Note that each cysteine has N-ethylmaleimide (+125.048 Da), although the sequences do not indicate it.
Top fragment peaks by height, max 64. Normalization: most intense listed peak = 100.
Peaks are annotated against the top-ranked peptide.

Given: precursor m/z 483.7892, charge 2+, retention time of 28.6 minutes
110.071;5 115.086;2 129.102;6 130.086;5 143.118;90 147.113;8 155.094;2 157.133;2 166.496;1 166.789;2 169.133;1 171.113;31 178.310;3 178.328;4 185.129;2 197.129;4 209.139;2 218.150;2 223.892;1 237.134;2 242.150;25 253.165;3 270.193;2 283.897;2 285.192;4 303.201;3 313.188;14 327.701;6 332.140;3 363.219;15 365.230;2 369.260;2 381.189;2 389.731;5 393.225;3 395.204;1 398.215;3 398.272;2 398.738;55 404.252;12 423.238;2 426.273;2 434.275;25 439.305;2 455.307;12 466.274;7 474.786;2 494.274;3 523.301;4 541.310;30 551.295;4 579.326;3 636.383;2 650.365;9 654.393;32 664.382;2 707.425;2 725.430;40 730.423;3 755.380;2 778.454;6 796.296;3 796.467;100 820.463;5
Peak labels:
110.071 Imm-H
129.102 y1-H2O
130.086 y1-NH3
143.118 a2
147.113 y1
157.133 IA-CO internal
171.113 b2
185.129 IA internal
242.150 b3
285.192 y3-H2O
303.201 y3
313.188 b4
327.701 y6++
363.219 y7++
389.731 y8-H2O++
393.225 AAIH internal
395.204 HTGV internal
398.738 y8++
404.252 y4
423.238 AIHT internal
426.273 b5
474.786 precursor-H2O++
523.301 y5-H2O
541.310 y5
636.383 y6-H2O
654.393 y6
664.382 b7
707.425 y7-H2O
725.430 y7
778.454 y8-H2O
796.467 y8
820.463 b9
Likeliest peptide: GIAAIHTGVK [0.99]
Modified residues: none
Matched intensity: 82%
Bonds covered: 7 of 9
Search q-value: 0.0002
Peptide ends: one end was not made by the enzyme
Residues whose order the peaks leave open: G1-I2, G8-V9

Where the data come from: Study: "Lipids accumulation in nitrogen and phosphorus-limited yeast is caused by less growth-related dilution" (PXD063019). The study covers Yarrowia lipolytica and Rhodotorula toruloides. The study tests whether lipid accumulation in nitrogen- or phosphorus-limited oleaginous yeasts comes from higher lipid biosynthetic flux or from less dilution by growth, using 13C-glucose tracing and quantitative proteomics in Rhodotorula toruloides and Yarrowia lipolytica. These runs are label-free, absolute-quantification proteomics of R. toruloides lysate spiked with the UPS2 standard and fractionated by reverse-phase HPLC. Conditions of this sample: strain: IFO0880; material: cells; method: label-free data-dependent acquisition, Orbitrap Fusion Lumos. Digestion protease: trypsin. Ion dissociation was performed by HCD.